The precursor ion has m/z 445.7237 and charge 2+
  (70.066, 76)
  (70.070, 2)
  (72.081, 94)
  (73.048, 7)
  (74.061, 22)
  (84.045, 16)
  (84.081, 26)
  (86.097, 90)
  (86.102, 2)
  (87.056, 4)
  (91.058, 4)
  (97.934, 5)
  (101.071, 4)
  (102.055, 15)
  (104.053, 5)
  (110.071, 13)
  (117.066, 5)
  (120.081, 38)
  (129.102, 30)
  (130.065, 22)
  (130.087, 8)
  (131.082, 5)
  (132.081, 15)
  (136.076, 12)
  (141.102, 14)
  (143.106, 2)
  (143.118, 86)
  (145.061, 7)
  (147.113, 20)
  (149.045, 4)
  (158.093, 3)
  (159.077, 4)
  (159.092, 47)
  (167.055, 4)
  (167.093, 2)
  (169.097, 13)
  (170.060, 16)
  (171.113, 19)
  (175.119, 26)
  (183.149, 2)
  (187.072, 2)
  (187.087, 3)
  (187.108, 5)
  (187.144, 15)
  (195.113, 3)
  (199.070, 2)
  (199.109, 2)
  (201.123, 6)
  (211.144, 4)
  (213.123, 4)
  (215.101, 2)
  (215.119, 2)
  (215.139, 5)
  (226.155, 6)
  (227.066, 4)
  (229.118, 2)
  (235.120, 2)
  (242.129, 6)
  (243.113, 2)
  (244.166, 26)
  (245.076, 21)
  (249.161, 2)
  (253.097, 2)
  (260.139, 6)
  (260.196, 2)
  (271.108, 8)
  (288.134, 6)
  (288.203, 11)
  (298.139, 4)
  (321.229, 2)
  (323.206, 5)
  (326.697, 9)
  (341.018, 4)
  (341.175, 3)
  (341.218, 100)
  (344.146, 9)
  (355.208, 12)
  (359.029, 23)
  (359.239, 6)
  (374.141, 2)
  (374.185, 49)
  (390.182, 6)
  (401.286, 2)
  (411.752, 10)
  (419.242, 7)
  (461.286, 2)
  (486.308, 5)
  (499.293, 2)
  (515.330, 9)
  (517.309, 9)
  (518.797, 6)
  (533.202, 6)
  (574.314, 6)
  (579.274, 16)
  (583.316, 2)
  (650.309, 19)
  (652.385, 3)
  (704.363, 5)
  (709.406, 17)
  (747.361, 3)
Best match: WTFDPPK [99%]
PTMs: none
Molecular formula: C44H59N9O11
Matched intensity: 32%
Cleavages seen: 5 of 6
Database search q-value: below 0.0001
Organism: Nematostella vectensis
Precursor neutral mass: 889.433 Da
Residues the ladder does not order: F3-D4
Fragment matches:
m/z 70.066: imm. P
m/z 74.061: imm. T
m/z 84.081: imm. K-NH3
m/z 120.081: imm. F
m/z 129.102: y1-H2O
m/z 130.087: y1-NH3
m/z 147.113: y1
m/z 159.092: imm. W
m/z 226.155: y2-H2O
m/z 244.166: y2
m/z 260.139: a2
m/z 288.134: b2
m/z 323.206: y3-H2O
m/z 341.218: y3
m/z 704.363: y6

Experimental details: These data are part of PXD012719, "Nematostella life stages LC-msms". Source organism: Nematostella vectensis. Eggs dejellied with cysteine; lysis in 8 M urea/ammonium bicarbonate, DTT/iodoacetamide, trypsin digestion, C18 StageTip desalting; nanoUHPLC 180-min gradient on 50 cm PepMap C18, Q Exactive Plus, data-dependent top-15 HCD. Digestion protease: trypsin. Peptides were fragmented with HCD.